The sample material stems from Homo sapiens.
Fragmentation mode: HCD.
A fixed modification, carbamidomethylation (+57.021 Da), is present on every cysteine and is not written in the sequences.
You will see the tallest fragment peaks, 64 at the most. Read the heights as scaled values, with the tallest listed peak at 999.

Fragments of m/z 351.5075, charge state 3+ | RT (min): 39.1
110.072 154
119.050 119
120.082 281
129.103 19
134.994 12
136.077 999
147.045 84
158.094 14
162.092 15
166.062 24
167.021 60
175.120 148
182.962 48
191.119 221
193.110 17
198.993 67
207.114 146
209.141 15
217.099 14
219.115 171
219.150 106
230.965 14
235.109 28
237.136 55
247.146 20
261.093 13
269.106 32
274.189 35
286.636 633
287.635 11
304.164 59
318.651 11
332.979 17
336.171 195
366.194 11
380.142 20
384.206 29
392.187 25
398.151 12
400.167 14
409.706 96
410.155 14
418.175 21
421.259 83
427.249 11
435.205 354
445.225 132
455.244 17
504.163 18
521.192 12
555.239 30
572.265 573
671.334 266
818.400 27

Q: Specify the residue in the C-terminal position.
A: R = arginine.

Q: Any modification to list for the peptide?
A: No, none to report.

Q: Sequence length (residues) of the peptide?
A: The peptide is 8 residues long.

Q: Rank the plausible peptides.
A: YAFVHMER
Est. probability: 0.99

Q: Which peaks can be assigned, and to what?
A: 110.072 [imm H] | 120.082 [imm F] | 136.077 [imm Y] | 158.094 [y1-NH3] | 175.120 [y1] | 191.119 [internal AF-CO] | 207.114 [a2] | 209.141 [internal VH-CO] | 217.099 [b2-H2O] | 219.115 [internal AF] | 219.150 [internal FV-CO] | 235.109 [b2] | 237.136 [internal VH] | 247.146 [internal FV] | 261.093 [internal ME] | 269.106 [internal HM] | 286.636 [y4++] | 304.164 [y2] | 336.171 [y5++] | 380.142 [internal HME-H2O] | 384.206 [internal FVH] | 398.151 [internal HME] | 409.706 [y6++] | 418.175 [y3-NH3] | 435.205 [y3] | 445.225 [y7++] | 455.244 [internal AFVH] | 555.239 [y4-NH3] | 572.265 [y4] | 671.334 [y5] | 818.400 [y6]

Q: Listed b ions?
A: b2.